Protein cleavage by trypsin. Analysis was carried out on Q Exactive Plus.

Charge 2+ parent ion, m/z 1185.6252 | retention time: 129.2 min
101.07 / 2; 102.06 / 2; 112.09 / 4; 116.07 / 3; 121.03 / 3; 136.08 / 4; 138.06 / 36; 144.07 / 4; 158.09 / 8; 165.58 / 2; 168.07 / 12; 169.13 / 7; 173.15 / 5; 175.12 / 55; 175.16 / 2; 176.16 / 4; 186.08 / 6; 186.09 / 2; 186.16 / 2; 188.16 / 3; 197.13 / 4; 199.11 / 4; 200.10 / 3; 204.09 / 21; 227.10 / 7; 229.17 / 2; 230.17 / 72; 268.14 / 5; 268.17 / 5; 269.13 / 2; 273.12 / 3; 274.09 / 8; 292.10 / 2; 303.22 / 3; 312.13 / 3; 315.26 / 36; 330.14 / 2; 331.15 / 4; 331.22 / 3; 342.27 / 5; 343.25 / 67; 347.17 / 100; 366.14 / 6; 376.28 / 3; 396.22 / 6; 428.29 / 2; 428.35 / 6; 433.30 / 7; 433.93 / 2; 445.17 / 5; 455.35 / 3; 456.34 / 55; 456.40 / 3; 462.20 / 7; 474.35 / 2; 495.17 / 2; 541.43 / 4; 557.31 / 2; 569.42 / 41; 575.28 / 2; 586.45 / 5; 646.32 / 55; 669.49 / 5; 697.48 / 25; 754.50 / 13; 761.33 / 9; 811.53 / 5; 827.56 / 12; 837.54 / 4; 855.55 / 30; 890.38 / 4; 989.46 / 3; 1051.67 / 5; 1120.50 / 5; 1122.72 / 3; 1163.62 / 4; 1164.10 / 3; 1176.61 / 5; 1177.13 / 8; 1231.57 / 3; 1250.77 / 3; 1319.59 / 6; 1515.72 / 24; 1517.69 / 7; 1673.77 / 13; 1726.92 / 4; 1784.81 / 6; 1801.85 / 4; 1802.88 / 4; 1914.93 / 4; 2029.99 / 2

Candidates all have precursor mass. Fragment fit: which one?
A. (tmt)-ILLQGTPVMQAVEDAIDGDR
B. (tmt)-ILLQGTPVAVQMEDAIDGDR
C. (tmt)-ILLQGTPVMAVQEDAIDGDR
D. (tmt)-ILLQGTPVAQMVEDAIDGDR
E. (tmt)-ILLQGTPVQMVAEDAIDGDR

(D)

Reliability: 99%
Fragment annotation:
- imm. Q, 101.07
- imm. E, 102.06
- imm. R-17, 112.09
- y1-17, 158.09
- int. PV-28, 169.13
- y1, 175.12
- int. PV, 197.13
- int. TP, 199.11
- int. AQ, 200.10
- whole tag, 230.17
- int. PVA, 268.17
- y2-17, 273.12
- a1, 315.26
- y3-17, 330.14
- int. AQM, 331.15
- b1, 343.25
- y3, 347.17
- int. PVAQ, 396.22
- a2, 428.35
- y4-17, 445.17
- b2, 456.34
- y4, 462.20
- a3, 541.43
- b3, 569.42
- y5, 575.28
- y6, 646.32
- a4, 669.49
- b4, 697.48
- b5, 754.50
- b6-18, 837.54
- b6, 855.55
- y8, 890.38
- y9, 989.46
- b8, 1051.67
- y10, 1120.50
- b9, 1122.72
- parent-18^2, 1176.61
- parent-17^2, 1177.13
- b10, 1250.77
- y12, 1319.59
- y14, 1515.72
- y16, 1673.77
- y17-17, 1784.81
- y17, 1801.85
- y18, 1914.93